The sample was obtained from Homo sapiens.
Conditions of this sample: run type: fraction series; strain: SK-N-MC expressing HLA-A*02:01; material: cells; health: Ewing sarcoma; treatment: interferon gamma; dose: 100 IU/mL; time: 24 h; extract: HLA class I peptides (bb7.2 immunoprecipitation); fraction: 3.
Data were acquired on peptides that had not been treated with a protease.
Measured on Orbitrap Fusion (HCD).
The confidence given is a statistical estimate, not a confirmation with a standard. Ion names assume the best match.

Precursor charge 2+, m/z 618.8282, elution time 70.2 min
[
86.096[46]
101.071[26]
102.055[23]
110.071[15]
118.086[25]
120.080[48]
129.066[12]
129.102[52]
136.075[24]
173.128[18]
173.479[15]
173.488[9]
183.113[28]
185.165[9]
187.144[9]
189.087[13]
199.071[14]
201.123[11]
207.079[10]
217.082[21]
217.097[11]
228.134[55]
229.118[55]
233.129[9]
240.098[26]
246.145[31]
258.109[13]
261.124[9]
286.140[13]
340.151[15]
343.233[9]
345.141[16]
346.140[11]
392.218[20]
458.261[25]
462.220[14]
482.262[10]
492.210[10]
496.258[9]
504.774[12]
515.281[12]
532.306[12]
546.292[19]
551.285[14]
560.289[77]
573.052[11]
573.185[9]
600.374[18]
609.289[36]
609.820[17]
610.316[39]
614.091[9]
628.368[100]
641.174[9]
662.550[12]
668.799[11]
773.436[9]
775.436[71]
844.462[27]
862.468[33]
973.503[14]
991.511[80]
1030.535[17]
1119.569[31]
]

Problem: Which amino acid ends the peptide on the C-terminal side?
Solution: V, that is, valine.

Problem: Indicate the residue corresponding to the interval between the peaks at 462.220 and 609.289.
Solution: The gap amounts to 147.069; the matching residue is phenylalanine (F) at residue mass 147.068.

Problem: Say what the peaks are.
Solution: {"immonium L/I": 86.10, "immonium Q": 101.07, "immonium E": 102.06, "y1": 118.09, "immonium F": 120.08, "internal SE-CO": 189.09, "internal SE-H2O": 199.07, "internal SE": 217.08, "y2-H2O": 228.13, "y2-NH3": 229.12, "internal EQ-H2O": 240.10, "y2": 246.15, "internal EQ": 258.11, "internal LDG": 286.14, "b3": 343.23, "internal SEQ": 345.14, "b4": 458.26, "y4": 462.22, "internal FSEQ": 492.21, "b9²⁺": 496.26, "b5": 515.28, "b10-H2O²⁺": 551.29, "b10²⁺": 560.29, "a6": 600.37, "y5": 609.29, "prec-H2O²⁺": 609.82, "prec-NH3²⁺": 610.32, "b6": 628.37, "b7": 775.44, "b8-H2O": 844.46, "b8": 862.47, "b9-H2O": 973.50, "b9": 991.51, "b10": 1119.57}

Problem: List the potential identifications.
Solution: KTLDGIFSEQV [0.99]

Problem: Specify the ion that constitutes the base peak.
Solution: The ion observed at m/z 628.368 is b6. It represents the first 6 residues (KTLDGI), charge 1+.

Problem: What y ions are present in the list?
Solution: y1, y2, y4 and y5.

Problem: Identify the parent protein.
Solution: Protein RCC2 (RCC2, Q9P258), residues 479 to 489.